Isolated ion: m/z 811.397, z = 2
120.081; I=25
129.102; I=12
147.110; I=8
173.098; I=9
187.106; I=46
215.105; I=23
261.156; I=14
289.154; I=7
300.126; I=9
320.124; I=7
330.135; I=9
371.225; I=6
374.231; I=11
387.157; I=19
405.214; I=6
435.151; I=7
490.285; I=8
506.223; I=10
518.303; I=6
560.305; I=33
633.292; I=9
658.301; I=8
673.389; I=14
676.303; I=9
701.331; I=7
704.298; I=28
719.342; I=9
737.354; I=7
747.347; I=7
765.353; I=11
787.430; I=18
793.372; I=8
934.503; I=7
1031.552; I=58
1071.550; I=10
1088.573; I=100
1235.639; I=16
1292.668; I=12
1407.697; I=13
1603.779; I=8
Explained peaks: 147.110 (y1); 261.156 (y2); 560.305 (y5); 673.389 (y6); 787.430 (y7); 934.503 (y8); 1031.552 (y9); 1088.573 (y10); 1235.639 (y11); 1292.668 (y12); 1407.697 (y13); 215.105 (b2); 330.135 (b3); 387.157 (b4); 129.102 (y1-18); 1071.550 (y10-17); 187.106 (a2); 320.124 (int DGF); 120.081 (imm. F)
Candidate: DVDGFGPFNIGELNK, 99%
Modifications: none
Calculated mass: 1620.7784 Da
Residues whose order the peaks leave open: D1-V2, G11-L13

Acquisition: The protease used was trypsin.